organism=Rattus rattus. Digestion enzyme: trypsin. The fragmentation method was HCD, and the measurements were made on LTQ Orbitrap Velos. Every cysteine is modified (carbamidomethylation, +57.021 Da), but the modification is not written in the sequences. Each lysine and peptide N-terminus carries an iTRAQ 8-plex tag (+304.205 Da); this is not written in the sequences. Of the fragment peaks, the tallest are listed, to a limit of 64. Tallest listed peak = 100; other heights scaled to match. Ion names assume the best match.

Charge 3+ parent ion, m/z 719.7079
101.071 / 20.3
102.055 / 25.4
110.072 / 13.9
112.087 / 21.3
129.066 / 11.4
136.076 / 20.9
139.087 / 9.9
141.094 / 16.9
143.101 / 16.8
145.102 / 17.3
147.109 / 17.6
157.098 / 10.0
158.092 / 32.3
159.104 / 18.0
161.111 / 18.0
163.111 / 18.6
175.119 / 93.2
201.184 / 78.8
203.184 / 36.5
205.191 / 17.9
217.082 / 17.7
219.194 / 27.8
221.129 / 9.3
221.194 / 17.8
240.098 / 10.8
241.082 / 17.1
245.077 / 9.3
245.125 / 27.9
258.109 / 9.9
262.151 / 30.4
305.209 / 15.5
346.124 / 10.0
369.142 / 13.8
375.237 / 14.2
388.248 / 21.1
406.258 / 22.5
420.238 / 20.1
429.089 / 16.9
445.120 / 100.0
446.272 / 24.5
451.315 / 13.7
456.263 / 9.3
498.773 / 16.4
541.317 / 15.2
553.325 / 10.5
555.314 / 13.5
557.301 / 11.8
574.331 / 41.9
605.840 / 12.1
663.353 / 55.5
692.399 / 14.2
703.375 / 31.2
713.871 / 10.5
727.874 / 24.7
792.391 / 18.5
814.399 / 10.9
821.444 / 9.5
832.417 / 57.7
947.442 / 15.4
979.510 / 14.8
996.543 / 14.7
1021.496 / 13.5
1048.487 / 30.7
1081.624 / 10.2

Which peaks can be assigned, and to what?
{"175.119": "y1 +R", "262.151": "y2 +S", "375.237": "y3 +I", "446.272": "y4 +A", "574.331": "y5 +Q", "703.375": "y6 +E", "832.417": "y7 +E", "947.442": "y8 +D", "1048.487": "y9 +T", "406.258": "b1 +T", "553.325": "b2 +F", "996.543": "b6", "498.773": "b6++", "555.314": "b7++ +I", "605.840": "b8++ +T", "663.353": "b9++ +D", "727.874": "b10++ +E", "792.391": "b11++ +E", "158.092": "y1-NH3", "245.125": "y2-NH3", "557.301": "y5-NH3", "814.399": "y7-H2O", "692.399": "b3-NH3", "821.444": "b4-NH3", "979.510": "b6-NH3", "217.082": "TD internal", "240.098": "EQ-H2O internal", "245.077": "DE internal", "258.109": "EQ internal", "346.124": "TDE internal", "101.071": "imm(Q)", "102.055": "imm(E)", "112.087": "imm(R-NH3)", "305.209": "tag ion"}

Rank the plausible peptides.
1) TFRETGITDEEQAISR [secure]

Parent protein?
Ubiquitin carboxyl-terminal hydrolase 25 (Usp25, A0A8I5ZPF8, Rattus norvegicus), residues 117 to 132.

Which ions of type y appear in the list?
y1, y2, y3, y4, y5, y6, y7, y8 and y9.

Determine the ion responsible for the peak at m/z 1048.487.
m/z: 1048.487 | Ion: y9 | Description: the last 9 residues (TDEEQAISR), charge 1+

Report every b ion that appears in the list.
b1, b2, b6, b7, b8, b9, b10 and b11.